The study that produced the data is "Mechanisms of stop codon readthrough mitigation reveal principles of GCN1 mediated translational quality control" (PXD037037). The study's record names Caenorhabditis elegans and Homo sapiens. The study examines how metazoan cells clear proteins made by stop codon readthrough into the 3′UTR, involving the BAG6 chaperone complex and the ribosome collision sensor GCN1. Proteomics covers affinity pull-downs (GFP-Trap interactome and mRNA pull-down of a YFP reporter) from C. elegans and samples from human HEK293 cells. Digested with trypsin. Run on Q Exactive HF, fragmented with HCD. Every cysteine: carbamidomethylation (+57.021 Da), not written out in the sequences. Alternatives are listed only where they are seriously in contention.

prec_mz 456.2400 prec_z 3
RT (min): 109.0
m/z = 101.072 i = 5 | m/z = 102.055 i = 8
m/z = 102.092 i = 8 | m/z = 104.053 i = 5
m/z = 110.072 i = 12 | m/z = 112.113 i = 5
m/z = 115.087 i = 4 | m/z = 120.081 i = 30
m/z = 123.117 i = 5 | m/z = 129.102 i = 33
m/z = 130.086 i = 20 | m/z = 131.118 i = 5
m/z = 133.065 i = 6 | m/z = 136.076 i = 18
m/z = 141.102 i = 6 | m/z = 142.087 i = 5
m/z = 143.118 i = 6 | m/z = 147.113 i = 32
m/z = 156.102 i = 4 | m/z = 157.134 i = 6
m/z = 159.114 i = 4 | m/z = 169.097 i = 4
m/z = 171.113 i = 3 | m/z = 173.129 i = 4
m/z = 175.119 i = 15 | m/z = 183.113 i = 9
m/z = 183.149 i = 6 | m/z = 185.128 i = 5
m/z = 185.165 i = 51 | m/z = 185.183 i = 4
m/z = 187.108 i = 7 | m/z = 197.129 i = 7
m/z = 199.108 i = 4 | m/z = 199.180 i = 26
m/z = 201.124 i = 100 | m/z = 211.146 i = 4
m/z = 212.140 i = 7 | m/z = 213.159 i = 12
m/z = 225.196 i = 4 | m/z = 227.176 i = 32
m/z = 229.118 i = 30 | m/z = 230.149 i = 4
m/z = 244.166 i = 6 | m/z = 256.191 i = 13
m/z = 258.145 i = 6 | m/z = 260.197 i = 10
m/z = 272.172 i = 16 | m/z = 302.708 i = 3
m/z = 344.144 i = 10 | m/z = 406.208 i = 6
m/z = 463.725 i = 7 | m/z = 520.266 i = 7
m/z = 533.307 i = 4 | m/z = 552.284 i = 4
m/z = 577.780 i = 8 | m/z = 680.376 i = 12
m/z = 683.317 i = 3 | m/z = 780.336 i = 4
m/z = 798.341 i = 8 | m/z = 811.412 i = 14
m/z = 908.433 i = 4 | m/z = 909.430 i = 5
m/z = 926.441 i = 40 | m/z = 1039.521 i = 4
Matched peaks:
147.113	y1 +K
533.307	y4 +RTE
680.376	y5 +F
811.412	y6 +M
406.208	y6²⁺
926.441	y7 +D
463.725	y7²⁺
1039.521	y8 +I
520.266	y8²⁺
577.780	y9²⁺ +D
213.159	b2 +VL
129.102	y1-H2O
130.086	y1-NH3
258.145	y2-H2O
908.433	y7-H2O
185.165	a2
344.144	int DID
102.055	imm. E
104.053	imm. M
120.081	imm. F
Proposed peptide: VLDIDMFRTEK
Assignment confidence: 0.99
Mods: none; Chemical formula: C60H99N15O19S; Monoisotopic mass: 1365.6962 Da; Matched intensity: 41%; Cleavages seen: 7 of 10; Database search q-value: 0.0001; Source protein: Probable serine--tRNA ligase, cytoplasmic (sars-1, Q18678); Position in protein: 2-12; Taxon: Caenorhabditis elegans